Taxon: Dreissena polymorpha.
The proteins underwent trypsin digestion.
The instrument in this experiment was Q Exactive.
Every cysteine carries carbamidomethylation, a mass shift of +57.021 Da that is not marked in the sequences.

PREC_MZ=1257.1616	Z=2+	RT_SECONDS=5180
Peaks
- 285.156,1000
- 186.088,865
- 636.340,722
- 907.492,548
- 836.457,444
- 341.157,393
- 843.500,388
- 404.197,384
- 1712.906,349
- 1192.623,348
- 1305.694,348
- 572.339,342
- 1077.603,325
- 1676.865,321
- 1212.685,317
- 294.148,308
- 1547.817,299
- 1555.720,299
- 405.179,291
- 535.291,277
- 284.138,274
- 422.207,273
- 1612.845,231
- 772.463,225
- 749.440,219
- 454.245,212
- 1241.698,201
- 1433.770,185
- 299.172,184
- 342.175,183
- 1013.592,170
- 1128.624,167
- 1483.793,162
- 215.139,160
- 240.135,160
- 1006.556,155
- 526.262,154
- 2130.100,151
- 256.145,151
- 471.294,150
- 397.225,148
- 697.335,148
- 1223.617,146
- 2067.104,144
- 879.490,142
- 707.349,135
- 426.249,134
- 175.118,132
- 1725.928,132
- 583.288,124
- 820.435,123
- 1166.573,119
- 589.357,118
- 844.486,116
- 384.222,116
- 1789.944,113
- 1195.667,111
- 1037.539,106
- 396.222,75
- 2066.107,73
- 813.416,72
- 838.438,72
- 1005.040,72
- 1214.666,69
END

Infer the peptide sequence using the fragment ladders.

Precursor m/z 1257.1616, charge 2+, neutral mass 2512.309 Da.

Start at 19.018 (water plus a proton) and follow the y series from the C-terminus:
y2 294.148: +275.130 = maybe F + Q, or K + M(+15.99); order not shown
y3 422.207: +128.059 = Q
y4 535.291: +113.084 = L/I
y5 636.340: +101.049 = T
y7 836.457: +200.117 = maybe L/I + S, or T + V; order not shown
y8 907.492: +71.035 = A
y9 1006.556: +99.064 = V
y10 1077.603: +71.047 = A
y11 1192.623: +115.020 = D
y12 1305.694: +113.071 = L/I
y13 1433.770: +128.076 = Q
y14 1547.817: +114.047 = N
y15 1676.865: +129.048 = E
y16 1789.944: +113.079 = L/I
y(n) 2130.100: +340.156 = a gap (residues unknown)
The gap from the last y ion to the whole peptide (MH+) is 383.22, which corresponds to a gap (residues unknown)

Start at 1.007 (a proton) and follow the b series from the N-terminus:
b2 186.088: +185.081 = maybe A + N, or G + Q; order not shown
b3 285.156: +99.068 = V
b4 384.222: +99.066 = V

Sequence with mass gaps: (185.081 Da)VV(340.156 Da)LENQLDAVA(200.117 Da)TLQ(275.130 Da). Leu and Ile weigh the same, so both are written L.

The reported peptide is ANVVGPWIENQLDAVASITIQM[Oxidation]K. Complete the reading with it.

The gap of 185.081 is AN, calculated 185.080.
The gap of 340.156 is GPW, calculated 340.154.
The gap of 200.117 is SI, calculated 200.116.
The gap of 275.130 is M[Oxidation]K, calculated 275.130.
Peptide mass: 2512.300 Da (calculated).

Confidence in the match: 0.99
Peaks accounted for: 186.088 is b2 | 215.139 is IT internal | 256.145 is PW-CO internal | 284.138 is PW internal | 285.156 is b3 | 294.148 is y2 | 384.222 is b4 | 397.225 is PWI internal | 404.197 is y3-H2O | 405.179 is y3-NH3 | 422.207 is y3 | 454.245 is GPWI internal | 471.294 is y4-CH4SO | 535.291 is y4 | 572.339 is y5-CH4SO | 636.340 is y5 | 707.349 is b7-NH3 | 772.463 is y7-CH4SO | 820.435 is b8-NH3 | 836.457 is y7 | 843.500 is y8-CH4SO | 907.492 is y8 | 1006.556 is y9 | 1077.603 is y10 | 1128.624 is y11-CH4SO | 1192.623 is y11 | 1305.694 is y12 | 1433.770 is y13 | 1547.817 is y14 | 1676.865 is y15 | 1789.944 is y16 | 2066.107 is y19-CH4SO | 2067.104 is y19-CH4SO M+1 | 2130.100 is y19